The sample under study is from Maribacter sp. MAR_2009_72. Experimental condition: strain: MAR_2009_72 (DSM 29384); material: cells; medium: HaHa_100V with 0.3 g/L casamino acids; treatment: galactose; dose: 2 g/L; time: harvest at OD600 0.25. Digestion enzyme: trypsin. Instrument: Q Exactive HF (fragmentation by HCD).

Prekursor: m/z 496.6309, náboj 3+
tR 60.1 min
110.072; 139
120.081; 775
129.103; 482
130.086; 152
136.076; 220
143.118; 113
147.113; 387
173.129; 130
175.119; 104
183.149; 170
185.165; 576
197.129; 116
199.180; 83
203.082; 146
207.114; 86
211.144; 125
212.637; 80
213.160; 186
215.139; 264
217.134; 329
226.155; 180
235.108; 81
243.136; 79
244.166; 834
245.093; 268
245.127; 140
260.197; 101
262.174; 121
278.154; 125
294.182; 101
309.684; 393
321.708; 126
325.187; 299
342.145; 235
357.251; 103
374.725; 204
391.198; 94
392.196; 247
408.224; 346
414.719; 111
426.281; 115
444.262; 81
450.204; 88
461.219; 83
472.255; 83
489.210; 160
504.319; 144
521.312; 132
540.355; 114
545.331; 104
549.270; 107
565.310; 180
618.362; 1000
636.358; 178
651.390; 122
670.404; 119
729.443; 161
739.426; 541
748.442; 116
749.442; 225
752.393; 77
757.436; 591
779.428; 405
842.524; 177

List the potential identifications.
AVRVPFSIPINFK (prob. 99%)

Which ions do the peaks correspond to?
147.113 y1, 294.182 y2, 408.224 y3, 521.312 y4, 618.362 y5, 309.684 y5(2+), 426.281 b4, 262.174 b5(2+), 670.404 b6, 757.436 b7, 129.103 y1-H2O, 130.086 y1-NH3, 391.198 y3-NH3, 739.426 b7-H2O, 143.118 a2, 729.443 a7, 325.187 int PIN, 472.255 int PINF, 120.081 Imm-F